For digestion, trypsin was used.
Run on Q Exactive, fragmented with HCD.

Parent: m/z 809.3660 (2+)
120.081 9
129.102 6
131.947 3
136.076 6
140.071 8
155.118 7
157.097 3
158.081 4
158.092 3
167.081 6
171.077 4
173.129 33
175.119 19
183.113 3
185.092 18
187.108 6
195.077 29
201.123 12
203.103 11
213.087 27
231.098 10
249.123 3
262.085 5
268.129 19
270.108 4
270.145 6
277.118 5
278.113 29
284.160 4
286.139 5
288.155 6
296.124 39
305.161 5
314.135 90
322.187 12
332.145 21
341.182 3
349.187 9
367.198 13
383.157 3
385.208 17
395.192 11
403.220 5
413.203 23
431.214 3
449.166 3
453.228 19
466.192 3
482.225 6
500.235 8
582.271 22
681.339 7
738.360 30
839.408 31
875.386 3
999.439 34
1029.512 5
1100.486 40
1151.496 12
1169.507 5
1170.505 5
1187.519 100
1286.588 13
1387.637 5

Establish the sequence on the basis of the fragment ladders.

The precursor ion at m/z 809.3660 carries charge 2+, so its neutral mass is 1616.717 Da.

y ladder from the C-terminus, baseline water + proton = 19.018:
y1 175.119: +156.101 = R
y2 322.187: +147.068 = F
y3 453.228: +131.041 = M
y4 582.271: +129.043 = E
y5 681.339: +99.068 = V
y6 738.360: +57.021 = G
y7 839.408: +101.048 = T
y8 999.439: +160.031 = C(+57.02)
y9 1100.486: +101.047 = T
y10 1187.519: +87.033 = S
y11 1286.588: +99.069 = V
y12 1387.637: +101.049 = T
From the final y ion to the whole peptide (MH+): 230.09 = possibly E + T (order not shown)

Series: b; read from: N-terminus; start: a proton (1.007):
b2 231.098: +230.091 = possibly E + T, or M + V (order not shown)
b3 332.145: +101.047 = T
b4 431.214: +99.069 = V

What the steps support is [230.091 Da]TVSTC[Carbamidomethyl]TGVEMFR; they leave the rest open.

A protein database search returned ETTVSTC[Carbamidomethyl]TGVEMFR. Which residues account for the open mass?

230.091 Da is ET, whose residues add up to 230.090.
The peptide's calculated mass is 1616.717 Da.

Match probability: 0.99
Ions assigned: 120.081 is imm. F, 129.102 is GV-CO internal, 157.097 is GV internal, 158.092 is y1-NH3, 173.129 is TV-CO internal, 175.119 is y1, 183.113 is TV-H2O internal, 187.108 is VS internal, 201.123 is TV internal, 203.103 is a2, 213.087 is b2-H2O, 231.098 is b2, 262.085 is TC[Carbamidomethyl] internal, 268.129 is GVE-H2O internal, 270.145 is TVS-H2O internal, 286.139 is GVE internal, 288.155 is TVS internal, 305.161 is y2-NH3, 314.135 is b3-H2O, 322.187 is y2, 332.145 is b3, 403.220 is a4, 413.203 is b4-H2O, 431.214 is b4, 453.228 is y3, 500.235 is b5-H2O, 582.271 is y4, 681.339 is y5, 738.360 is y6, 839.408 is y7, 999.439 is y8, 1100.486 is y9, 1169.507 is y10-H2O, 1170.505 is y10-H2O 13C, 1187.519 is y10, 1286.588 is y11, 1387.637 is y12